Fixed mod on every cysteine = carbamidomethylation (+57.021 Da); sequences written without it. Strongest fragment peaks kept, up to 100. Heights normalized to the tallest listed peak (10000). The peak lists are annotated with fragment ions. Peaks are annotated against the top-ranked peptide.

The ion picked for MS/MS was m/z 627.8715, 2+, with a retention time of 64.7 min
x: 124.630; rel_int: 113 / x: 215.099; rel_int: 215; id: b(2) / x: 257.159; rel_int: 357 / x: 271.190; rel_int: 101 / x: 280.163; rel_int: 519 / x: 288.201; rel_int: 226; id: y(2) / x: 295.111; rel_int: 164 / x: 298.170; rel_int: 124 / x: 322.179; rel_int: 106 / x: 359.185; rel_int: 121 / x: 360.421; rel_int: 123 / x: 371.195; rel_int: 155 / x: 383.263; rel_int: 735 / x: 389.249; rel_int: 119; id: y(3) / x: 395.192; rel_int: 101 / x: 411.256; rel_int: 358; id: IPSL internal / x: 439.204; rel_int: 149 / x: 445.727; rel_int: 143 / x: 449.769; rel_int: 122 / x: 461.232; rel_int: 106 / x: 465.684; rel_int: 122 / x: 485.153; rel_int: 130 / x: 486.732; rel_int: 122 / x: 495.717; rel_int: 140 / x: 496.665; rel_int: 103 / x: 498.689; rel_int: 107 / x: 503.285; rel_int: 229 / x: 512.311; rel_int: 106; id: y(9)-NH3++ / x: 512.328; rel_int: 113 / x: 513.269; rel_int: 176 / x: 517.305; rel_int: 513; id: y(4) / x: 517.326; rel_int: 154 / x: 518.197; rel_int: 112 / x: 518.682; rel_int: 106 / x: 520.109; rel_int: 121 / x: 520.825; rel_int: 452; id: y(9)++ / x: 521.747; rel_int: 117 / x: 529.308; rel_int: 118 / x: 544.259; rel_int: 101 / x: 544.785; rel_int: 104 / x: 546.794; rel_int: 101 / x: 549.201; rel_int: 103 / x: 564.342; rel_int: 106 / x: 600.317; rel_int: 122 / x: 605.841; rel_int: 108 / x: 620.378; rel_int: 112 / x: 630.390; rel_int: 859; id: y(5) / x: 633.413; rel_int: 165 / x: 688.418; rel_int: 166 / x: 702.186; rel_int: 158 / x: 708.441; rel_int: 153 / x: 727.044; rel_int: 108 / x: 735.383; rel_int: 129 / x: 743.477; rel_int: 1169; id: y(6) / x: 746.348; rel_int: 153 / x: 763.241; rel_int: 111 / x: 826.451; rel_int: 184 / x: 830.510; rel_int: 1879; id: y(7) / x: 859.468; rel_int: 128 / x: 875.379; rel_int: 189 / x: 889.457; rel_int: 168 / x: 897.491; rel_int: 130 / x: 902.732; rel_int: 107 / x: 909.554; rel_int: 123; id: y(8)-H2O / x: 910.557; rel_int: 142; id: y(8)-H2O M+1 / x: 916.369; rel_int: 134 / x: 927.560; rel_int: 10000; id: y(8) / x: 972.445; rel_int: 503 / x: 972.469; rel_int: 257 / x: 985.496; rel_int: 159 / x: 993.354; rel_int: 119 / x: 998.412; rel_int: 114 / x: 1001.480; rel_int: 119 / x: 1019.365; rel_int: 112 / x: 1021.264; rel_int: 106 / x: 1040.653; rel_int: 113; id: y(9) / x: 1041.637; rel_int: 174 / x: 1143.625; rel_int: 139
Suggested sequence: VDIPSLIQTIR
Probability correct: 99%
PTMs: none
Precursor mass error: -4.7 ppm
Intensity explained: 62%
Backbone bonds with an ion: 8 of 10
From protein: Protein O-linked-mannose beta-1,4-N-acetylglucosaminyltransferase 2 (POMGNT2, Q8NAT1)
Location: 452-462
Residues whose order the peaks leave open: V1-D2, I10-R11

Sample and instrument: Source species: Homo sapiens. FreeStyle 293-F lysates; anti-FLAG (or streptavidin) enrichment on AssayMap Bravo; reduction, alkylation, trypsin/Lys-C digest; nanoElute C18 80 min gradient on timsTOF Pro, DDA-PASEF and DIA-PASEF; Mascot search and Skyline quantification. The sample: strain: FreeStyle 293-F; material: cells; treatment: biotinylated GCGR agonist; dose: 1 µM; time: 10 min. The peptides result from digestion with trypsin.